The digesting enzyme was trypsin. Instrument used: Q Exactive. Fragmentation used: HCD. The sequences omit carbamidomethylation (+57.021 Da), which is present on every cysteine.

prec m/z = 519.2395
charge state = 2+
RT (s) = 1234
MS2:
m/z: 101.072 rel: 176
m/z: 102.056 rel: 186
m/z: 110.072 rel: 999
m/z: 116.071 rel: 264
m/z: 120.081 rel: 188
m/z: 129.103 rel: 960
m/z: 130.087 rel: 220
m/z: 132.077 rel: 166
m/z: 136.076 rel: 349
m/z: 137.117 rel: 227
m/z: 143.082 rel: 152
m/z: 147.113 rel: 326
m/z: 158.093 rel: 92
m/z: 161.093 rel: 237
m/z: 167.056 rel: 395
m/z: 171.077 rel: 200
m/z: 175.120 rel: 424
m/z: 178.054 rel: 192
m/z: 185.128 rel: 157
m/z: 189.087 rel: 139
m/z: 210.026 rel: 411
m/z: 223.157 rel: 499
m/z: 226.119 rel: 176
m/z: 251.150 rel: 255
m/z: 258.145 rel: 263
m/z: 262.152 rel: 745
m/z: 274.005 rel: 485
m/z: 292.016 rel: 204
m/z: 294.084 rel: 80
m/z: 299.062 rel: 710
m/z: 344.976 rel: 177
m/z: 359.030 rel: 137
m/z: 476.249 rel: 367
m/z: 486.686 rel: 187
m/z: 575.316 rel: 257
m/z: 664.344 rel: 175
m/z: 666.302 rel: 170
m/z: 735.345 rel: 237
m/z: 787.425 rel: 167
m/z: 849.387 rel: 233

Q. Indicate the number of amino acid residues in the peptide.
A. Peptide length = 9 residues.

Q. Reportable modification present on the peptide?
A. No modifications to list.

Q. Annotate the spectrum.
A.
175.120	y(1) +R
262.152	y(2) +S
476.249	y(4) +VD
575.316	y(5) +V
735.345	y(6) +C
849.387	y(7) +N
189.087	b(2) +ST
158.093	y(1)-17
171.077	b(2)-18
161.093	a(2)

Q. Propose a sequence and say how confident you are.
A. STNCVVDSR [very high]

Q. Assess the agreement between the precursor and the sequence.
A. Calc. m/z 519.2377, error +3.6 ppm.

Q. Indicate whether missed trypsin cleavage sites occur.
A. Zero missed sites.